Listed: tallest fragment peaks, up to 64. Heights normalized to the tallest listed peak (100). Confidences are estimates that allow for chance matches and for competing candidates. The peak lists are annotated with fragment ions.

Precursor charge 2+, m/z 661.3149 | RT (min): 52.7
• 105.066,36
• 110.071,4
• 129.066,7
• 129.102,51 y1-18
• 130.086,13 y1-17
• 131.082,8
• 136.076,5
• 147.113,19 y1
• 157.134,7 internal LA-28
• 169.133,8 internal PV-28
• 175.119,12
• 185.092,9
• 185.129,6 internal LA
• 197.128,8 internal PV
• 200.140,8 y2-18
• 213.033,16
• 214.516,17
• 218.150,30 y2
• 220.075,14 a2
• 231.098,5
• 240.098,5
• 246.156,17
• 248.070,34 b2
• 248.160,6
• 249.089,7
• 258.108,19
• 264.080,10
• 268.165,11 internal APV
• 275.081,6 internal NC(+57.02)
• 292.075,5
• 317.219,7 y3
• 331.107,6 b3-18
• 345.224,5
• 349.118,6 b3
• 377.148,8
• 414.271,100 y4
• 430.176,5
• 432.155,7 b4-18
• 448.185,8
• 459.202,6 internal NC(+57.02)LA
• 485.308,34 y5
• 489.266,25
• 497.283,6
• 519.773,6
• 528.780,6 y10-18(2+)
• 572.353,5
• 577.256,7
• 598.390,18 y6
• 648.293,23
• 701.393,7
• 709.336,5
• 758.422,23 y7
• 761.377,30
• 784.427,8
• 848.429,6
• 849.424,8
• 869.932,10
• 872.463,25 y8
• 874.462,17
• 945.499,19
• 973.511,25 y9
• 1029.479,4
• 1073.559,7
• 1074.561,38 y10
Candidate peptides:
- SC(+57.02)TTNC(+57.02)LAPVAK, 99%
Mods: carbamidomethylation on C2 and carbamidomethylation on C6
Formula: C53H92N16O19S2
Calculated mass: 1320.6166 Da
Error: -1.0 ppm
Termini: one end was not made by the enzyme
Stretches of unproven order: S1-C2

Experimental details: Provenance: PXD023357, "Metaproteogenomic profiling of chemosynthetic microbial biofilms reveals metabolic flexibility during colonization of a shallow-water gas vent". Experimental condition: organism: microbial mat metagenome (Epsilon- and Gammaproteobacteria); material: filamentous microbial biofilm; setting: shallow-water marine gas vent, about 3 m depth; extract: total protein, Laemmli buffer and urea, in-gel trypsin digest; method: label-free nanoLC-MS/MS, C18, Q Exactive HF, data-dependent acquisition. The digest was prepared with trypsin.